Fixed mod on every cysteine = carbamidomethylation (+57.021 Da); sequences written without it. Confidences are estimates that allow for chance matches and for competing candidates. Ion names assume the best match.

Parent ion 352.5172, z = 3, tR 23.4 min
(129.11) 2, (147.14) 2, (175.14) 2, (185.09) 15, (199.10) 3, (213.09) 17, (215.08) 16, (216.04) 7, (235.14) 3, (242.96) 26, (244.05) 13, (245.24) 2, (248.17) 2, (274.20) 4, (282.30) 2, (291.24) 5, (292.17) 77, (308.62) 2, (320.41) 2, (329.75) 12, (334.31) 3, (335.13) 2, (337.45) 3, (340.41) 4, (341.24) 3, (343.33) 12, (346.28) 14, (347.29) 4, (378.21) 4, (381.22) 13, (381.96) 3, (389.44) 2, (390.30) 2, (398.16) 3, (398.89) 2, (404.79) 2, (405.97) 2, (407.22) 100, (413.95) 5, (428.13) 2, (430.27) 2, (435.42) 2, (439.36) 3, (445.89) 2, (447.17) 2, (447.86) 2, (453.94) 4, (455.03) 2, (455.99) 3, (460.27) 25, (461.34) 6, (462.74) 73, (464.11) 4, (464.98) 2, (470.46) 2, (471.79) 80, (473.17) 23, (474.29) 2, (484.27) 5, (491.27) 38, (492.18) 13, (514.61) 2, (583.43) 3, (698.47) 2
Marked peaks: 147.14: y1; 248.17: y2; 484.27: y4; 583.43: y5; 292.17: y5^2; 407.22: y7^2; 471.79: y8^2; 473.17: b4; 462.74: y8-18^2; 346.28: b6-18^2; 215.08: a2; 242.96: y4^2 or b2; 474.29: b4 13C
Call: IEDDVHVTK 0.99
Molecular formula: C45H74N12O17
Calculated mass: 1054.5295 Da
Intensity explained: 60%
Backbone bonds with an ion: 6 of 8
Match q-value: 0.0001
Source protein: Putative dipeptidase YkvY (ykvY, O31689)
Species: Bacillus subtilis
Precursor neutral mass: 1054.530 Da
Order not fixed by the main ion series: H6-V7

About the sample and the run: The material is from Bacillus subtilis subsp. subtilis str. 168. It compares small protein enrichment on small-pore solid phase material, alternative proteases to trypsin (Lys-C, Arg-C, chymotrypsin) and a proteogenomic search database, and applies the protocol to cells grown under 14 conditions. Sample conditions: strain: 168 trp+; material: cells; extract: trypsin digest; method: LTQ Orbitrap Elite, CID. Protease: trypsin. Dissociation method: CID. MS2 resolution: low (0.5 m/z tolerance).